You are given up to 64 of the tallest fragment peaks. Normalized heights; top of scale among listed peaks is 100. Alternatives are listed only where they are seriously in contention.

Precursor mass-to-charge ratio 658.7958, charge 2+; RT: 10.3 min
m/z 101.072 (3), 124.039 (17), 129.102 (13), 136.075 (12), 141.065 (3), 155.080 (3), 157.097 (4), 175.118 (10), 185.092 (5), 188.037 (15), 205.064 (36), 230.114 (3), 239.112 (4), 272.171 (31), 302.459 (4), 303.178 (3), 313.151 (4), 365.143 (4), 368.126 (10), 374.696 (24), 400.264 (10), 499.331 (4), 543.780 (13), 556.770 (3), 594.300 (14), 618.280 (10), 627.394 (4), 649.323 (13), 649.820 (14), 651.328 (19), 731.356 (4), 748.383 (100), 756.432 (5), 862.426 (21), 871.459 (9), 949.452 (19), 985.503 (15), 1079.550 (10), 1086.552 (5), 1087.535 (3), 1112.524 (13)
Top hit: GM(+15.99)YSNPPNHGAR
Confidence: high, 99%
Runners-up: none
Molecular formula: C54H81N19O18S
Monoisotopic mass: 1315.5728 Da
Protein match: Aspartate aminotransferase (100120655, A0A7M7HB28)
Position in protein: 287-298
Order not fixed by the main ion series: G1-M2, P7-H9, G10-A11
Assignments:
- 136.075: Imm-Y
- 141.065: b(2)-CH4SO
- 175.118: y(1)
- 205.064: b(2)
- 303.178: y(3)
- 365.143: internal-YSN
- 368.126: b(3)
- 374.696: y(7)++
- 556.770: y(10)++
- 651.328: y(6)
- 731.356: y(7)-NH3
- 748.383: y(7)
- 862.426: y(8)
- 949.452: y(9)
- 1112.524: y(10)

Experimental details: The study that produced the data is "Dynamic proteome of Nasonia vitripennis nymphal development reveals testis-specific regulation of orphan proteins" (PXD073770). Taxonomy: Nasonia vitripennis. Proteins were subjected to digestion with trypsin. Acquired on Q Exactive HF.